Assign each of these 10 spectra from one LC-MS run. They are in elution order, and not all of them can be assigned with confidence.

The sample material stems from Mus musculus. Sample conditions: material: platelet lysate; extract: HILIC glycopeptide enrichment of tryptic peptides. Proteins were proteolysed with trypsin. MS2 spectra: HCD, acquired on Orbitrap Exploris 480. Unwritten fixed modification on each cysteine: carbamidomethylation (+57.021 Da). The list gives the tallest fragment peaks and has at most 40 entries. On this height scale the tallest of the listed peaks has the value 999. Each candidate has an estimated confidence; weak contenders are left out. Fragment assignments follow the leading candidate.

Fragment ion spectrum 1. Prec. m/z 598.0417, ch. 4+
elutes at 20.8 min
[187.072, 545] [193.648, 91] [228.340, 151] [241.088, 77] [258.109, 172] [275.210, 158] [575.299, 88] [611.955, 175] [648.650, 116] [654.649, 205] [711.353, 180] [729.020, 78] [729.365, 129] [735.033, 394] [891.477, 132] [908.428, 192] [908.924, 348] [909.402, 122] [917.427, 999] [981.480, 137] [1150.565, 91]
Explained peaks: {"y2": 275.210, "y8": 891.477, "y10++": 575.299, "y16++": 917.427, "y16+++": 611.955, "y17++": 981.480, "y17+++": 654.649, "y19+++": 711.353, "y20+++": 735.033, "b2": 187.072, "b3": 258.109, "y16-H2O++": 908.428, "y16-NH3++": 908.924}
Assignment: DAAAVKPTENNEEESASKQDKK, 90%

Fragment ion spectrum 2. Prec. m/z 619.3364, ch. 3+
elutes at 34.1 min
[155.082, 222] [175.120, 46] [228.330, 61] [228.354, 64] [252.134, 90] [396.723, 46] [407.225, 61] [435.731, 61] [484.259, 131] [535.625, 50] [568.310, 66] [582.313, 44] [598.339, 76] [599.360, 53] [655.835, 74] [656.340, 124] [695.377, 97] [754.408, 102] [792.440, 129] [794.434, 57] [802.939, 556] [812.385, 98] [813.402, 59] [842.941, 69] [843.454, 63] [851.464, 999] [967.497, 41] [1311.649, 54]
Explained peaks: {"y1": 175.120, "y6": 598.339, "y7": 695.377, "y8": 792.440, "y8++": 396.723, "y16++": 754.408, "y17++": 802.939, "y17+++": 535.625, "y18++": 851.464, "b2": 155.082, "b3": 252.134, "b10++": 435.731, "b11": 967.497, "b11++": 484.259, "y17-NH3++": 794.434, "y18-NH3++": 842.941}
Assignment: GPPPPGRGGPPPPPPPATGR, 90%

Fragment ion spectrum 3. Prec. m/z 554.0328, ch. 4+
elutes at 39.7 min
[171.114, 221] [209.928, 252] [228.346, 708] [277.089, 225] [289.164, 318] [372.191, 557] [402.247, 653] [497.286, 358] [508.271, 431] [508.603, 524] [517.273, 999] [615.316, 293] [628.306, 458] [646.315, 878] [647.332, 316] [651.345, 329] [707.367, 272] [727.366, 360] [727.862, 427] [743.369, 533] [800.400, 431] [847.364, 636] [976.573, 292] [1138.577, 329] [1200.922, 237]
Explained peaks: {"y2": 289.164, "y3": 402.247, "y4": 517.273, "y5": 646.315, "y6": 743.369, "y6++": 372.191, "y7": 800.400, "b12++": 707.367, "y5-H2O": 628.306, "b13-NH3++": 727.366, "GI internal": 171.114, "b13-NH3++ 13C": 727.862}
Assignment: KFPGIKHEYQANGPEDLNR, 90%

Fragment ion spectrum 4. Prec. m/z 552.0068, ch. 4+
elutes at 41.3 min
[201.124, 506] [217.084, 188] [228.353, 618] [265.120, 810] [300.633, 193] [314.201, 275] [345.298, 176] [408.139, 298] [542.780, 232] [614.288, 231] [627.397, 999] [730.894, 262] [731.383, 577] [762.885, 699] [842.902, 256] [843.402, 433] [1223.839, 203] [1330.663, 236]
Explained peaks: {"y5": 627.397, "y5++": 314.201, "y13++": 762.885, "y14++": 842.902, "b3": 408.139, "y9-H2O++": 542.780, "a2": 265.120, "y14++ 13C": 843.402}
Assignment: YEDICPSTHNM[Oxidation]DVPNIKR, 60%; or another sequence or form, 40%

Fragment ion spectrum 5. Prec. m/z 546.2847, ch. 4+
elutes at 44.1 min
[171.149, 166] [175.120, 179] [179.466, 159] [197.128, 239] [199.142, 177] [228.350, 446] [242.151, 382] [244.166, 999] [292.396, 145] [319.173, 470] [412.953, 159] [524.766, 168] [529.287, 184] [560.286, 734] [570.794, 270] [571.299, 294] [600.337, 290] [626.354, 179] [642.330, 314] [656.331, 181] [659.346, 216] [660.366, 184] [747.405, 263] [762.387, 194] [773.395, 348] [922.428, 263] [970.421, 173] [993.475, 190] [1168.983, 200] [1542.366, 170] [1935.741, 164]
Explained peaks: {"y2": 244.166, "y5": 560.286, "y6": 659.346, "y7": 773.395, "b3": 242.151, "b15++": 762.387, "y6-NH3": 642.330}
Assignment: AAVVESHKLGGTCVNVGCVPK, 90%

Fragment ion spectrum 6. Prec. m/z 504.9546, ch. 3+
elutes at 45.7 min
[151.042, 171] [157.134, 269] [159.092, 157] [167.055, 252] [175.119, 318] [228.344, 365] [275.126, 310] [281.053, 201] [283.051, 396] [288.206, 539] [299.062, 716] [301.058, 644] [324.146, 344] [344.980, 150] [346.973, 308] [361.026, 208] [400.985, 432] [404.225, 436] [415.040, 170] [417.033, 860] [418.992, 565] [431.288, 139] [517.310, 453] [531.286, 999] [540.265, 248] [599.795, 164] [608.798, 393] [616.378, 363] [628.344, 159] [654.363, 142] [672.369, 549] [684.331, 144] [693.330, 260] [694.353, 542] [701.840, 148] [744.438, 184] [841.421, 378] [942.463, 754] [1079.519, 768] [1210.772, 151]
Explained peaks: {"y1": 175.119, "y4": 404.225, "y5": 517.310, "y6": 616.378, "y7": 744.438, "b6": 672.369, "b6-H2O": 654.363}
Assignment: TARELTPQVISAAR, 90%

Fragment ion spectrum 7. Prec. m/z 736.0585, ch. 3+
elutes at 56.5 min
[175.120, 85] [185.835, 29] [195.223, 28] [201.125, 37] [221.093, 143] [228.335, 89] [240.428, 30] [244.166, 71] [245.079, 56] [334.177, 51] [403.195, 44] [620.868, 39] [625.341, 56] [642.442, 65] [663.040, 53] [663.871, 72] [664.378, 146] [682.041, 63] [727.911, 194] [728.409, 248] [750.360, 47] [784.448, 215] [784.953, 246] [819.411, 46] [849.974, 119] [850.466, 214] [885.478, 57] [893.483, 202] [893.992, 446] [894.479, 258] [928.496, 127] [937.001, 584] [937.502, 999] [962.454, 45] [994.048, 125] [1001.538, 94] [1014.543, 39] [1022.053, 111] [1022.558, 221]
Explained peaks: {"y1": 175.120, "y5": 642.442, "y11++": 663.871, "y12++": 727.911, "y13++": 784.448, "y14++": 849.974, "y15++": 893.483, "y16++": 937.001, "y18++": 1022.053, "b2": 221.093, "b3": 334.177, "y16-NH3++": 928.496, "b4-H2O": 403.195, "y12++ 13C": 728.409, "y13++ 13C": 784.953, "y16++ 13C": 937.502, "y18++ 13C": 1022.558}
Assignment: YGISSMIQSQEKPDRVLVR, 99%

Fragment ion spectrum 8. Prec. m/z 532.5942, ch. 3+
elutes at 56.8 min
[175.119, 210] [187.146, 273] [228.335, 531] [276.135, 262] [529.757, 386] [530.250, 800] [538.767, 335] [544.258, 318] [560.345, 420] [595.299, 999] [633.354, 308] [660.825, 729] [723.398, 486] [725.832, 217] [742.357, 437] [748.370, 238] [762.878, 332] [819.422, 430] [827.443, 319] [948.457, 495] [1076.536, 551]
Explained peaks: {"y1": 175.119, "y5": 633.354, "y6": 748.370, "y7": 819.422, "y8": 948.457, "y9": 1076.536, "y9++": 538.767, "y10++": 595.299, "y11++": 660.825, "y13++": 762.878, "b3": 276.135, "y9-H2O++": 529.757, "y9-NH3++": 530.250, "y12-NH3++": 725.832}
Assignment: AGFMLQEADKLGCR, 99%

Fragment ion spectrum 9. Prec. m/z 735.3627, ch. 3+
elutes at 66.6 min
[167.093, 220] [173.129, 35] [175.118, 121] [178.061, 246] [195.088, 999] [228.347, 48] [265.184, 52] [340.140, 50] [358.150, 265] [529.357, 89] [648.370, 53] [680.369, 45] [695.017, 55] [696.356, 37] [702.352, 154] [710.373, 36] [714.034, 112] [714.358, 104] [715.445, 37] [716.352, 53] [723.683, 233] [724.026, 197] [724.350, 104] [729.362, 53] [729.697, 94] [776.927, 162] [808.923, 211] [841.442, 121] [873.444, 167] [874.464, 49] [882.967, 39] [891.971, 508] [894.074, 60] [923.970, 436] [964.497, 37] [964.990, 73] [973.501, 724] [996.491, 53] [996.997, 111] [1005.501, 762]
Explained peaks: {"y1": 175.118, "y4": 529.357, "y4++": 265.184, "y11++": 680.369, "y14++": 808.923, "y15++": 873.444, "y16++": 923.970, "y17++": 1005.501, "y18+++": 716.352, "b2": 195.088, "b3": 358.150, "y11-CH4SO++": 648.370, "y14-CH4SO++": 776.927, "y15-CH4SO++": 841.442, "y16-CH4SO++": 891.971, "y17-CH4SO++": 973.501, "y17-H2O++": 996.491, "b3-H2O": 340.140, "a2": 167.093, "parent-CH4SO+++": 714.034, "parent-H2O+++": 729.362, "parent-H2O+++ 13C": 729.697, "y17-H2O++ 13C": 996.997}
Assignment: GHYTEGAELIENVM[Oxidation]DVVRR, 90%

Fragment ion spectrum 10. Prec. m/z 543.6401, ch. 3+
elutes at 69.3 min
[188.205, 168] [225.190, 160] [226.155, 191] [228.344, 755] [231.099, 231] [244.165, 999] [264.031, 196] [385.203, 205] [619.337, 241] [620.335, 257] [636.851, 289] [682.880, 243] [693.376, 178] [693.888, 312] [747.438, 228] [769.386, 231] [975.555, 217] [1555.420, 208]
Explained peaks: {"y2": 244.165, "y5": 619.337, "y6": 747.438, "y8": 975.555, "b7": 769.386, "b7++": 385.203, "b11++": 636.851, "b12++": 693.376, "y2-H2O": 226.155}
Assignment: HKAGFLDLKDFLPK, 90%